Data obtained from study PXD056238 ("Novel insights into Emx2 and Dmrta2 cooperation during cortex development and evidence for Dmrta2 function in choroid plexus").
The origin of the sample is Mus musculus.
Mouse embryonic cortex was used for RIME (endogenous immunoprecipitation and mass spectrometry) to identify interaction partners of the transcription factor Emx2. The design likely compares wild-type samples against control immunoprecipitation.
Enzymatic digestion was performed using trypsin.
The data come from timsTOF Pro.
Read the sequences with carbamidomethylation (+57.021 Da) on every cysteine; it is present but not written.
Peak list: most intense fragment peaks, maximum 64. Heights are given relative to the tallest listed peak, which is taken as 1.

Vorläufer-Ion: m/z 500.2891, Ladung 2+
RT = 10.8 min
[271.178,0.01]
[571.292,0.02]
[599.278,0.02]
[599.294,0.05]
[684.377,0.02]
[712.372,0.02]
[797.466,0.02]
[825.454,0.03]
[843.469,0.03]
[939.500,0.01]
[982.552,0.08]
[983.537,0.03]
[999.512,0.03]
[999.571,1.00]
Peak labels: y2-NH3 (271.18), a5 (571.29), b5 (599.29), a6 (684.38), b6 (712.37), a7 (797.47), b7 (825.45), y7 (843.47), prec (999.57)
Likeliest peptide: RGQQEILR
ID confidence: probable, 90%
PTMs: none
Formula: C41H74N16O13
Precursor error: +1.5 ppm
Bond coverage: 4 of 7
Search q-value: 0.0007
Taxon: Mus musculus
Measured neutral mass: 998.564 Da